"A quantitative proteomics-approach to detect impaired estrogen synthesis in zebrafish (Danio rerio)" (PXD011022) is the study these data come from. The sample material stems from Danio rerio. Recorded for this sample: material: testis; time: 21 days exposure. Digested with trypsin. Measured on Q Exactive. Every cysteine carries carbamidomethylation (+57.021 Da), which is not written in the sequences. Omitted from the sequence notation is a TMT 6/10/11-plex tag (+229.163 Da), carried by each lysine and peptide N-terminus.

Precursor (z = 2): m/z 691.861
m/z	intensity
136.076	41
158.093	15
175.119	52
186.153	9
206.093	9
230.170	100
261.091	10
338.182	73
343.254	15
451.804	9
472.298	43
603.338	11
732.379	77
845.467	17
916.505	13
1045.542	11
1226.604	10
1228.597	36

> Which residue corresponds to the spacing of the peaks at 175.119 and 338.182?
Difference 163.063, in line with tyrosine (Y) (residue mass 163.063).

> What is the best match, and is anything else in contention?
LEMEIAEYR
ID confidence: very high

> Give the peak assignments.
136.076: imm Y
158.093: y1-17
175.119: y1
230.170: whole tag
261.091: internal EM
338.182: y2
343.254: b1
472.298: b2
603.338: b3
732.379: b4
845.467: b5
916.505: b6
1045.542: b7

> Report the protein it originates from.
Si:dkeyp-113d7.4 protein (krt1-19e, Q1JQ08), residues 424 to 432; number of other genes with the same peptide: 10.

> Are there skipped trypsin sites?
No, none.

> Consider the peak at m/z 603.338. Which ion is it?
Ion b3 is the peak at m/z 603.338: the first 3 residues (LEM), charge 1+.

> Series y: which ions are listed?
y1 and y2.